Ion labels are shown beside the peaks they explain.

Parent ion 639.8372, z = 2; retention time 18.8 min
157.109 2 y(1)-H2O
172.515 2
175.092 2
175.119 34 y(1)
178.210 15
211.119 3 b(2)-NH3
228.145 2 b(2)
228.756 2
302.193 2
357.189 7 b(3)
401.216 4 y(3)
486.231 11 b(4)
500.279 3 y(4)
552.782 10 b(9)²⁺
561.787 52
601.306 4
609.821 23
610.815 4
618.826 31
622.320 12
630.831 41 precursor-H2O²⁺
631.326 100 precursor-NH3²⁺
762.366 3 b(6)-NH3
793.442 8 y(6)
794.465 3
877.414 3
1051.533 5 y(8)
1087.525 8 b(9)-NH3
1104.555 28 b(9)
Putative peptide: AREEHRVPER 0.99
Formula: C52H87N21O17
Calculated monoisotopic mass: 1277.6589 Da
Precursor mass error: +0.8 ppm
Explained intensity: 64%
Precursor neutral mass: 1277.660 Da
Residues whose order the peaks leave open: A1-R2, H5-R6, P8-E9

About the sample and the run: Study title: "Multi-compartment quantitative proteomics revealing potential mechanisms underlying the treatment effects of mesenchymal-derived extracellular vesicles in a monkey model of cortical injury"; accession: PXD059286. Derived from Macaca mulatta. The digestion used trypsin. The measurements used Orbitrap Fusion Lumos as the mass spectrometer and HCD for fragmentation.